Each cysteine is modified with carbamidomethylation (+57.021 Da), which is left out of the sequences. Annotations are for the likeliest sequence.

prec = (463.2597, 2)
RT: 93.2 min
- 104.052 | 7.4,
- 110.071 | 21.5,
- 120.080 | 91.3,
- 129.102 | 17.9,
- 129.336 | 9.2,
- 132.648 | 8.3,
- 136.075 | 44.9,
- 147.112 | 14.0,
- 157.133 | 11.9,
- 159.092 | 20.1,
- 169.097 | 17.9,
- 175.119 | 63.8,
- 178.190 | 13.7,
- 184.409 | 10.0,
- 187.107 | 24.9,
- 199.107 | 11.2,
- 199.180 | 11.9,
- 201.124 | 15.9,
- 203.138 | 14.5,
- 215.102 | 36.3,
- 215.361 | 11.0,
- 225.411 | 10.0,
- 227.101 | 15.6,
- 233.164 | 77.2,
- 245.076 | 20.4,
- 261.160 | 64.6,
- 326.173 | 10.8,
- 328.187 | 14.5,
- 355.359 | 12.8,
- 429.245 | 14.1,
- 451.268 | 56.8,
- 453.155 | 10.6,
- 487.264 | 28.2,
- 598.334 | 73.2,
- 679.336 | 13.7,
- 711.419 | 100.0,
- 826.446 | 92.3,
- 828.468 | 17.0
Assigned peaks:
ion	m/z
y1	175.119
y3	451.268
y4	598.334
y5	711.419
y6	826.446
b2	215.102
b3	328.187
a2	187.107
int LF-CO	233.164
int LF	261.160
Imm-F	120.080
Imm-Y	136.075
Proposed peptide: VDLFYLR (prob. 99%)
Precursor mass error: -2.2 ppm; Intensity explained: 67%; Cleavages seen: 5 of 6; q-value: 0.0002; Protein match: Probetacellulin (BTC, P35070); Stretches of unproven order: Y5-L6

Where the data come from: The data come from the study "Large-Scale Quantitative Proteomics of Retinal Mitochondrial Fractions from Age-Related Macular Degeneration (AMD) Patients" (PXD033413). Material from Homo sapiens was analysed. Recorded for this sample: material: retinal pigment epithelium, organelle-enriched fraction; clinical group: no AMD (Minnesota Grading System stage 1). Proteolytic enzyme: trypsin. Instrument: Orbitrap Fusion Lumos.